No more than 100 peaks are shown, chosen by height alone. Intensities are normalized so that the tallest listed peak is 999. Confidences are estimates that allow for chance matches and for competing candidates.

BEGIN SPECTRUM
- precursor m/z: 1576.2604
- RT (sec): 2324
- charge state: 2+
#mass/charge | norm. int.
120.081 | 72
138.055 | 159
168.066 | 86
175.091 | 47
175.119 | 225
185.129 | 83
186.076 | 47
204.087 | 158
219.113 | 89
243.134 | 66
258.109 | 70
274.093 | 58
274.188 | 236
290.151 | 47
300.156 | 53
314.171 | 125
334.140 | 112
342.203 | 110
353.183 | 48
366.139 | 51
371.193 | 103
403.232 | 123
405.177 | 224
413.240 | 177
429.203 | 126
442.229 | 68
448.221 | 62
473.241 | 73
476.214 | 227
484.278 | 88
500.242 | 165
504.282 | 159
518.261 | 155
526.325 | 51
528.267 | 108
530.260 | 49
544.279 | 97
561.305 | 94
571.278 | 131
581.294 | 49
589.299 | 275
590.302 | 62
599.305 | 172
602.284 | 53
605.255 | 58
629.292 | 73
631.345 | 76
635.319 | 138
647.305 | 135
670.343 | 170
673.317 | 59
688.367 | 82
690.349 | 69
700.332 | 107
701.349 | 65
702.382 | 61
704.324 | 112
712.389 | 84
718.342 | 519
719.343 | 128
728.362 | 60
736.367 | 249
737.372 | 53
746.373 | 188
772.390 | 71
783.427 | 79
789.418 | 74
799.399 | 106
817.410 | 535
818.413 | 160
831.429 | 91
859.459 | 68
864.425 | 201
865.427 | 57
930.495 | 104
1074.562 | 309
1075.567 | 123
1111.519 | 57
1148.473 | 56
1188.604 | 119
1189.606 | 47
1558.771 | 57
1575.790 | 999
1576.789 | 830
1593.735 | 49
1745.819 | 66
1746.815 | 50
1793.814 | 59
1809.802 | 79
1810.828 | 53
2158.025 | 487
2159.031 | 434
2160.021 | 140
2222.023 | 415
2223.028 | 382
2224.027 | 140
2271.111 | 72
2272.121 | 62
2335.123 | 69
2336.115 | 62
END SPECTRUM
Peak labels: [(175.119, "y1 +R"), (274.188, "y2 +V"), (403.232, "y3 +E"), (504.282, "y4 +T"), (635.319, "y5 +M"), (736.367, "y6 +T"), (864.425, "y7 +Q"), (1074.562, "y9 +PI"), (1188.604, "y10 +N"), (1593.735, "y14"), (1809.802, "y16 +SE"), (2222.023, "y20"), (1111.519, "y20^2+"), (2335.123, "y21 +I"), (219.113, "b2 +AF"), (290.151, "b3 +A"), (405.177, "b4 +D"), (476.214, "b5 +A"), (589.299, "b6 +L"), (718.342, "b7 +E"), (817.410, "b8 +V"), (930.495, "b9 +I"), (1558.771, "b15"), (1745.819, "y16-CH4SO"), (2158.025, "y20-CH4SO"), (2271.111, "y21-CH4SO"), (700.332, "b7-H2O"), (799.399, "b8-H2O"), (448.221, "a5"), (561.305, "a6"), (690.349, "a7"), (789.418, "a8"), (185.129, "AL internal"), (243.134, "LE internal"), (258.109, "ADA internal"), (300.156, "DAL internal"), (314.171, "ALE internal"), (334.140, "FAD internal"), (342.203, "LEV internal"), (371.193, "ADAL internal"), (413.240, "ALEV internal"), (120.081, "imm(F)"), (590.302, "b6 iso1"), (719.343, "b7 iso1"), (737.372, "y6 iso1"), (818.413, "b8 iso1"), (865.427, "y7 iso1"), (1075.567, "y9 iso1"), (1189.606, "y10 iso1"), (1746.815, "y16-CH4SO iso1"), (2159.031, "y20-CH4SO iso1"), (2160.021, "y20-CH4SO iso2"), (2223.028, "y20 iso1"), (2224.027, "y20 iso2"), (2272.121, "y21-CH4SO iso1"), (2336.115, "y21 iso1")]
Sequences that fit:
1. AFADALEVIPMALSENSGM[Oxidation]NPIQTMTEVR [99%]
Mods: oxidation on M19; Theoretical neutral mass: 3150.5036 Da; Precursor error: +0.9 ppm; Bond coverage: 19 of 28; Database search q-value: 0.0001

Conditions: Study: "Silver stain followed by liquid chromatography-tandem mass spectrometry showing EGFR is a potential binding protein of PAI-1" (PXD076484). Sample organism: Homo sapiens. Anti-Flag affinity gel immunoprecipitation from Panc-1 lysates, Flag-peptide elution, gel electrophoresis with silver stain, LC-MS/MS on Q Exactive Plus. Sample conditions: strain: Panc-1; material: pancreatic ductal adenocarcinoma cells; treatment: pull-down with bait Flag-PAI-1; extract: anti-Flag immunoprecipitate. Proteins were proteolysed with trypsin. MS/MS on Q Exactive Plus, fragmentation by HCD.